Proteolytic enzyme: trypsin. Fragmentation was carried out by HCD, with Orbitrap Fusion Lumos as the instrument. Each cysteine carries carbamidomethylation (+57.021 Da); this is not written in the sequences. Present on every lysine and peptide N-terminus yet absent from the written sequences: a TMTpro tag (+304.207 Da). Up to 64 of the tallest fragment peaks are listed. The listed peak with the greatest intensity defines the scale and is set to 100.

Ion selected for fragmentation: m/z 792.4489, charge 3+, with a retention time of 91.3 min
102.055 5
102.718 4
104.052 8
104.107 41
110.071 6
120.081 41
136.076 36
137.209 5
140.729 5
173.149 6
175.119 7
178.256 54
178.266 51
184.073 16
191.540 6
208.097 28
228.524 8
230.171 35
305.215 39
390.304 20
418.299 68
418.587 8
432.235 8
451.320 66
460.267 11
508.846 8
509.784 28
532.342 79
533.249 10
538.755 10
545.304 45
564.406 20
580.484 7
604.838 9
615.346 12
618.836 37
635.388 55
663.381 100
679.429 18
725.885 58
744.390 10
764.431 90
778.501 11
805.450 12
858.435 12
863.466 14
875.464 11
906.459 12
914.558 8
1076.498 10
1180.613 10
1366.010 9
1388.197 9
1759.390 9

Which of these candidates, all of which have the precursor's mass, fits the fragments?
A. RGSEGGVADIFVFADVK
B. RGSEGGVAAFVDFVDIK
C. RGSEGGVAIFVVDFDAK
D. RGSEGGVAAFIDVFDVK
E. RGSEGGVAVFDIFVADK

Chosen: B (RGSEGGVAAFVDFVDIK). How many b and y ions does each candidate match? 3 for A, 9 for B, 3 for C, 5 for D and 3 for E.

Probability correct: 0.99
Interpreted peaks: 451.32 -> y1, 725.89 -> b12(2+), 545.30 -> b9(2+), 120.08 -> imm(F), 305.22 -> cleaved tag, 618.84 -> b10(2+), 509.78 -> b8(2+), 564.41 -> y2, 679.43 -> y3, 906.46 -> b15(2+), 778.50 -> y4, 102.06 -> imm(E)